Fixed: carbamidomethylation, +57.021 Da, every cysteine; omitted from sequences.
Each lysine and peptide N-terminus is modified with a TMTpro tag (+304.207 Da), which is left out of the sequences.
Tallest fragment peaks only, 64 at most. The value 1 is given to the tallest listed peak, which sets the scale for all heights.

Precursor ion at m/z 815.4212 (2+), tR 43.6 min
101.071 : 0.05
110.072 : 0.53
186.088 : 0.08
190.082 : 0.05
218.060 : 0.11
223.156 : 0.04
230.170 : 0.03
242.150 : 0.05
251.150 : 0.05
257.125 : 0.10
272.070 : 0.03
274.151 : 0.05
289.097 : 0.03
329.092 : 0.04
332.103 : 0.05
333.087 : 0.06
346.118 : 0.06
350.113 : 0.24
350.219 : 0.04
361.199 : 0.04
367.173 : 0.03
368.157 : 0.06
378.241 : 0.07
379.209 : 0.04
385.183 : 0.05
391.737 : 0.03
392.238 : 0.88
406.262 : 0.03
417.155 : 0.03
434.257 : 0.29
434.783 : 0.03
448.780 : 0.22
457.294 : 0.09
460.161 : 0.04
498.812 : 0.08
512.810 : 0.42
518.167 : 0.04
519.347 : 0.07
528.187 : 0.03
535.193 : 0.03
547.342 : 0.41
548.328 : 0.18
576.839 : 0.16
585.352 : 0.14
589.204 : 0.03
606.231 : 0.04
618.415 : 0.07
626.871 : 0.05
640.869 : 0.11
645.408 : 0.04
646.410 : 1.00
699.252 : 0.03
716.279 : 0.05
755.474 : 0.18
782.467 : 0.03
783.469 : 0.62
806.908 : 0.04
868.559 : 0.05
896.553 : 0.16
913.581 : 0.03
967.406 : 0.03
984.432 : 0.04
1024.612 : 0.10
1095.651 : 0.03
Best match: EIVHIQAGQCGN (prob. 50%); EIVHLQAGQCGN (prob. 50%)
Mass alone cannot separate the I and L versions.
Precursor neutral mass: 1628.828 Da
Assigned peaks (first sequence): {"Imm-Q": 101.071, "Imm-H": 110.072, "internal GQ": 186.088, "y2": 190.082, "internal CG": 218.060, "internal HI-28": 223.156, "internal IQ": 242.150, "internal HI": 251.150, "internal QAG": 257.125, "internal QC": 289.097, "y3-18": 332.103, "y3-17": 333.087, "internal GQC": 346.118, "y3": 350.113, "internal IVH": 350.219, "internal HIQ": 379.209, "internal QAGQ": 385.183, "a1": 406.262, "internal AGQC": 417.155, "b1": 434.257, "y4-18": 460.161, "b6^2": 512.810, "y5-17": 518.167, "a2": 519.347, "y5": 535.193, "b2": 547.342, "b7^2": 548.328, "b8^2": 576.839, "y6-17": 589.204, "y6": 606.231, "a3": 618.415, "b9^2": 640.869, "b3": 646.410, "a4": 755.474, "b4": 783.469, "prec-17^2": 806.908, "a5": 868.559, "b5": 896.553, "y9-17": 967.406, "y9": 984.432, "b6": 1024.612, "b7": 1095.651}

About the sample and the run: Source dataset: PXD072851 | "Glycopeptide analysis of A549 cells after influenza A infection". Sample conditions: organism: Homo sapiens; influenza A virus; strain: A549; material: cells; fraction: F13. Proteolysis was carried out with trypsin. Spectra were acquired by HCD fragmentation.